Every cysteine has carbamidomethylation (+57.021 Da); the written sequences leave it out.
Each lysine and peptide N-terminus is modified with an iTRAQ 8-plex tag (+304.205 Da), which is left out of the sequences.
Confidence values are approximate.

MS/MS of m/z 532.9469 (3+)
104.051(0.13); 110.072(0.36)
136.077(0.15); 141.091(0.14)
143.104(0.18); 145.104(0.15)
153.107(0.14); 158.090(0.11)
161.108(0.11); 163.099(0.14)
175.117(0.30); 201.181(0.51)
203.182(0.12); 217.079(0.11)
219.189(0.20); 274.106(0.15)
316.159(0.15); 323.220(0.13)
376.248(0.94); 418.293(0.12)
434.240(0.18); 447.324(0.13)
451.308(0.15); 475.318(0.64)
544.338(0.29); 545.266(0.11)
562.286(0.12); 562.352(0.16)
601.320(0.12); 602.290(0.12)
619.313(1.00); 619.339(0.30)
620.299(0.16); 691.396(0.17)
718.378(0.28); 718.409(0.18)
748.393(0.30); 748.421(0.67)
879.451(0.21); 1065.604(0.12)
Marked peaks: 175.117: y1 +R, 434.240: y4 +TSA, 562.286: y5 +Q, 619.313: y6 +G, 718.378: y7 +V, 376.248: b1 +A, 475.318: b2 +V, 562.352: b3 +S, 691.396: b4 +E, 748.421: b5 +G, 879.451: b6 +M, 158.090: y1-NH3, 316.159: y3-NH3, 545.266: y5-NH3, 602.290: y6-NH3, 544.338: b3-H2O, 447.324: a2, 217.079: int. SE, 104.051: M immonium
Likeliest peptide: AVSEGMVGQTSAR - 0.99
Molecular formula: C58[13C]7H113N20[15N]O23S | Error: -3.5 ppm | Intensity explained: 60% | Backbone bonds with an ion: 10 of 12 | Neutral mass: 1595.819 Da | Order not fixed by the main ion series: T10-A12

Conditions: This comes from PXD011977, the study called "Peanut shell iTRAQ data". Taxonomy: Arachis hypogaea. Experimental condition: run type: fraction series; material: shell; extract: high-pH reversed-phase peptide fraction; itraq channels: mixed treatment conditions. Digestion enzyme: trypsin. MS instrument: TripleTOF 5600.